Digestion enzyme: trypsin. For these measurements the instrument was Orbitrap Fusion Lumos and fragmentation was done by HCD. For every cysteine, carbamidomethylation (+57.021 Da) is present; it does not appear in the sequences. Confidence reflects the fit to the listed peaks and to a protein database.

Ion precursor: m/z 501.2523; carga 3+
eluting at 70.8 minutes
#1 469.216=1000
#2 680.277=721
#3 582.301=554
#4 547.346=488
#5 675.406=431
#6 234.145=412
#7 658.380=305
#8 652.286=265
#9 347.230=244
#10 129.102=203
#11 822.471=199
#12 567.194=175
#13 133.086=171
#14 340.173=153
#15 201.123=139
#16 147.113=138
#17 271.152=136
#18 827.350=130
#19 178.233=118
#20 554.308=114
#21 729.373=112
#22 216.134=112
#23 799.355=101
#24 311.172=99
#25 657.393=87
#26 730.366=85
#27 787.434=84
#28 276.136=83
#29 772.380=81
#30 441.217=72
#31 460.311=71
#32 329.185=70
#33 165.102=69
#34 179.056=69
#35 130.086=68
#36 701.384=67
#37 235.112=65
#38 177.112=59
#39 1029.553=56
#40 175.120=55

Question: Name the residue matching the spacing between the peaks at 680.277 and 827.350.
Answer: Observed difference: 147.073. Matching residue: phenylalanine (F). Residue mass: 147.068.

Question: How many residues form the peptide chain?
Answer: The peptide has 12 residues.

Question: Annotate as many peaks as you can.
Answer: 129.10 y1-H2O, 130.09 y1-NH3, 147.11 y1, 201.12 int SL, 216.13 y2-H2O, 234.15 y2, 235.11 b4-H3PO4++, 271.15 b2, 276.14 int FQ, 311.17 int QSL-H2O, 329.19 int QSL, 340.17 b3-H3PO4, 347.23 y3, 460.31 y4, 469.22 b4-H3PO4, 547.35 y5, 567.19 b4, 582.30 b5-H3PO4, 652.29 a5, 657.39 y6-H2O, 658.38 y6-NH3, 675.41 y6, 680.28 b5, 729.37 b6-H3PO4, 799.36 a6, 822.47 y7, 827.35 b6

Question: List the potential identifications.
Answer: RNS(+79.97)ELFQSLISK
Conf.: 99%